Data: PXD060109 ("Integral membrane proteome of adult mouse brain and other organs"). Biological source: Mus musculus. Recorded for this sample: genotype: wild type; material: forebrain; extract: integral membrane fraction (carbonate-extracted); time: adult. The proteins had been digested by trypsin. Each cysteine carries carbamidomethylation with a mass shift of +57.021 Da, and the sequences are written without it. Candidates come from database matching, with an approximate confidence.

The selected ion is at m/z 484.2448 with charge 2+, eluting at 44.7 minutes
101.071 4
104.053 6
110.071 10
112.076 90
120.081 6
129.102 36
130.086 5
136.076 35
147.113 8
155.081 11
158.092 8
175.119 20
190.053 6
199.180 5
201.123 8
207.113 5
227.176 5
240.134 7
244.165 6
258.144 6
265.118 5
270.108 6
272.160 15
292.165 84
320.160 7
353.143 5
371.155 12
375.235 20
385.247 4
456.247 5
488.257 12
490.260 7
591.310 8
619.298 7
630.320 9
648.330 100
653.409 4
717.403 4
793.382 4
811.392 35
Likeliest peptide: K[Formyl]YGTDLSR - 0.65 / [Formyl]-KYGTDLSR - 0.25
The fragments leave the site open.
Protein: Sodium/potassium-transporting ATPase subunit alpha-1 (Atp1a1, Q8VDN2)
Residues: 54-61
Protein's organism: Mus musculus
Observed mass: 966.475 Da
Fragment annotation for the first candidate: 129.102 (a1), 136.076 (Y immonium), 158.092 (y1-NH3), 175.119 (y1), 201.123 (LS internal), 292.165 (a2), 320.160 (b2), 375.235 (y3), 490.260 (y4), 591.310 (y5), 630.320 (y6-H2O), 648.330 (y6), 811.392 (y7)